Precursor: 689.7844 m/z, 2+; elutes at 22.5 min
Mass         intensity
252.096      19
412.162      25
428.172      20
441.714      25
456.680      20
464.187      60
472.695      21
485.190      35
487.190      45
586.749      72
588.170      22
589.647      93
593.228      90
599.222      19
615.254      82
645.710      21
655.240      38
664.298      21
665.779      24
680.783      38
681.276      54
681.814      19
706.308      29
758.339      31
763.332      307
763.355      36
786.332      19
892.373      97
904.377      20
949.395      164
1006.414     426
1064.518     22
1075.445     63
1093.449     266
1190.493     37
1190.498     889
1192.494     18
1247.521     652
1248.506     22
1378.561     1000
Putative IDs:
1. MGPSGGEGLEC(+57.02)ER, probability 0.99
Formula: C53H87N17O22S2
Matched intensity: 91%
Cleavages seen: 10 of 12
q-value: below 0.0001
Observed mass: 1377.554 Da
Residues whose order the peaks leave open: C11-R13
Assigned peaks: 412.162 b5-H2O | 428.172 internal PSGGE | 464.187 y3 | 485.190 internal PSGGEG | 487.190 b6 | 586.749 y11-H2O^2 | 593.228 y4 | 615.254 y12-H2O^2 | 655.240 b8-H2O | 680.783 precursor-H2O^2 | 681.276 precursor-NH3^2 | 706.308 y5 | 758.339 a9 | 763.332 y6 | 786.332 b9 | 892.373 y7 | 949.395 y8 | 1006.414 y9 | 1075.445 y10-H2O | 1093.449 y10 | 1190.498 y11 | 1247.521 y12 | 1378.561 precursor

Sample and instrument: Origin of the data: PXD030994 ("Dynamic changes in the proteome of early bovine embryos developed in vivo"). Species sampled: Bos taurus. Conditions of this sample: strain: Holstein (donor dams); material: pooled embryos; setting: developed in vivo; time: blastocyst. Peptides were generated by digestion with trypsin. Run on timsTOF Pro.